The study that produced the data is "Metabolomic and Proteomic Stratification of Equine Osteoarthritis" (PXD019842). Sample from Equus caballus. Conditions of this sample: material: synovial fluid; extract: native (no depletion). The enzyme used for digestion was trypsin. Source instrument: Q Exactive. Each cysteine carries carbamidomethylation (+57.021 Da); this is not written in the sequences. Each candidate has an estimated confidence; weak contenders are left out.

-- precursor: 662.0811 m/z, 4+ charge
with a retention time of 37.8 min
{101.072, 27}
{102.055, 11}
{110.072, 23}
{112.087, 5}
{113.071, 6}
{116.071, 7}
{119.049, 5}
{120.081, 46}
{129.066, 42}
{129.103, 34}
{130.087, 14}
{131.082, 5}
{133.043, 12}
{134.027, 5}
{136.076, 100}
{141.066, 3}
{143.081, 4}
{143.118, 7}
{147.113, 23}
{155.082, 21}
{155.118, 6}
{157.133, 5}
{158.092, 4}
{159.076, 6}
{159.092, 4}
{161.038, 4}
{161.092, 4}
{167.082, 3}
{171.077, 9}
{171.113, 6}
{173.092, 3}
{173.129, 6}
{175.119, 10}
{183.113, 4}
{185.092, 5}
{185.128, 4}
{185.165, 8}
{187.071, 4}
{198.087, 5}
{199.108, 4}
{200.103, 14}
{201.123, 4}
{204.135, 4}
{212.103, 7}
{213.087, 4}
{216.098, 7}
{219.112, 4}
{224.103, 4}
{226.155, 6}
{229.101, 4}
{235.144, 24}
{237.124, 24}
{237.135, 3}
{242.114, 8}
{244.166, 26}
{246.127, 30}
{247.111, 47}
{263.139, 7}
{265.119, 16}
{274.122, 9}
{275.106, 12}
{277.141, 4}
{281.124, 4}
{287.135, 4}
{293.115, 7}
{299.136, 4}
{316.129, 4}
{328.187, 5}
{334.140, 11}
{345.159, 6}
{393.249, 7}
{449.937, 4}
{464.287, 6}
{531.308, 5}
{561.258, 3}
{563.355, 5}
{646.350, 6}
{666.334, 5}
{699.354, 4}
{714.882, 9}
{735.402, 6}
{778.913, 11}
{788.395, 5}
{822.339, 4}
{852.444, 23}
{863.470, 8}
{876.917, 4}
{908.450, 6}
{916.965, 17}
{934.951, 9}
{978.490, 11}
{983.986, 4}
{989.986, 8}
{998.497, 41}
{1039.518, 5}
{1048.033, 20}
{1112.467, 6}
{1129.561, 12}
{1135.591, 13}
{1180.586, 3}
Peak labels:
ion	m/z
y1	147.113
y2	244.166
y4	531.308
y10	1135.591
y11^2	646.350
y12^2	714.882
y13^2	778.913
y14^2	852.444
y15^2	916.965
y16^2	998.497
y17^2	1048.033
y18^2	1129.561
b2	129.066
b3	200.103
b4	287.135
y1-18	129.103
y1-17	130.087
y2-18	226.155
y15-17^2	908.450
y16-17^2	989.986
y17-17^2	1039.518
a2	101.072
int(AS-28)	131.082
int(AS-18)	141.066
int(AS)	159.076
int(PS-18)	167.082
int(PS)	185.092
int(GAS-18)	198.087
int(GAS)	216.098
int(YV-28)	235.144
int(TY-28)	237.124
int(YV)	263.139
int(TY)	265.119
int(YE)	293.115
Imm-E	102.055
Imm-H	110.072
Imm-R-17	112.087
Imm-F	120.081
Imm-Y	136.076
Suggested sequence: AGASTYVYEFQHRPSFSSVMRPK
Probability correct: 0.99
Molecular formula: C119H177N33O34S; Monoisotopic mass: 2644.2856 Da; Error: +3.6 ppm; Bonds covered: 15 of 22; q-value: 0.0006; From protein: Carboxylic ester hydrolase (LOC100050685, A0A9L0SFT5); Taxon: Equus caballus; Observed mass: 2644.295 Da